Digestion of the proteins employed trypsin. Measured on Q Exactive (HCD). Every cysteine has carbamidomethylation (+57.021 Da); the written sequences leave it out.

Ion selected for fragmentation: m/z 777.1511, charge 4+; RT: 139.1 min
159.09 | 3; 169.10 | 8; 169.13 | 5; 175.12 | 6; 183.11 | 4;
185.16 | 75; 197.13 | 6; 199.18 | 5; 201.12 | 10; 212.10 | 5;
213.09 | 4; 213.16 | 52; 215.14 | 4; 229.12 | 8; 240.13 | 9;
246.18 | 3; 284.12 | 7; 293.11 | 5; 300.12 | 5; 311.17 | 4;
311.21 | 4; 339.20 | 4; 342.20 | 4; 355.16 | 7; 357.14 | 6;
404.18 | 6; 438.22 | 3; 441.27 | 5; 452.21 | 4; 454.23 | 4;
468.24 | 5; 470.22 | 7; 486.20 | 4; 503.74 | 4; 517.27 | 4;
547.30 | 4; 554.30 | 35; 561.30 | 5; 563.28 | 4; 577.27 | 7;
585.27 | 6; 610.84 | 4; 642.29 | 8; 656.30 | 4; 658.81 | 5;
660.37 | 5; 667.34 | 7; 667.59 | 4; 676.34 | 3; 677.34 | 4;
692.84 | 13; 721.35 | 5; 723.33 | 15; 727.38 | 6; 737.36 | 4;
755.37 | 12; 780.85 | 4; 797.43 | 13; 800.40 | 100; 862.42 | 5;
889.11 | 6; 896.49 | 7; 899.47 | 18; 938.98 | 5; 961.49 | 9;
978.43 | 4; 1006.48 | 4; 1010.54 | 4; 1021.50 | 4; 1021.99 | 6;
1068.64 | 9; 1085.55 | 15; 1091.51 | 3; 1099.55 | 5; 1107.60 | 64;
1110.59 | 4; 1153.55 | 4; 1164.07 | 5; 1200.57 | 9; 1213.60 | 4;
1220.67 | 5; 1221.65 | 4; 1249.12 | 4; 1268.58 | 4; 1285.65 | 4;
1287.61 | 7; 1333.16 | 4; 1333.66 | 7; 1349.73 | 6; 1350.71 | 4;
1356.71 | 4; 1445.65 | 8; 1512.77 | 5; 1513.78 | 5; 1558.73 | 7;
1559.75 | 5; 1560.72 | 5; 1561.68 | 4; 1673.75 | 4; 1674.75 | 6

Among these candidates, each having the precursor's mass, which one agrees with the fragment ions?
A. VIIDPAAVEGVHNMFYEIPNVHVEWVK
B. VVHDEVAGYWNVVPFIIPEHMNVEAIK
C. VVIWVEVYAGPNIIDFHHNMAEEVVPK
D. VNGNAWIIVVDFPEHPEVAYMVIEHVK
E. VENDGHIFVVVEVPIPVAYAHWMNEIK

A, namely VIIDPAAVEGVHNMFYEIPNVHVEWVK.

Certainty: confident, 99%
Ions assigned: y2 +VK (246.18) | y4 +EW (561.30) | y5 +V (660.37) | y6 +H (797.43) | y8 +NV (1010.54) | y9 +P (1107.60) | y9 2+ (554.30) | y10 +I (1220.67) | y10 2+ (610.84) | y11 +E (1349.73) | y12 +Y (1512.77) | y16 2+ (1021.50) | y18 2+ +GV (1099.55) | y19 2+ +E (1164.07) | y20 2+ +V (1213.60) | y21 2+ +A (1249.12) | y23 2+ +PA (1333.16) | y23 3+ (889.11) | b2 +VI (213.16) | b4 +ID (441.27) | a2 (185.16) | internal-PAA (240.13) | internal-DPA (284.12) | internal-PNV (311.17) | internal-PAAV (339.20) | internal-IID (342.20) | internal-DPAA (355.16) | internal-EIPN (454.23) | internal-PAAVE (468.24) | internal-PNVHV (547.30) | internal-PNVHVE (676.34) | imm W (159.09) | y16 2+ iso1 (1021.99) | y23 2+ iso1 (1333.66) | y12 iso1 (1513.78)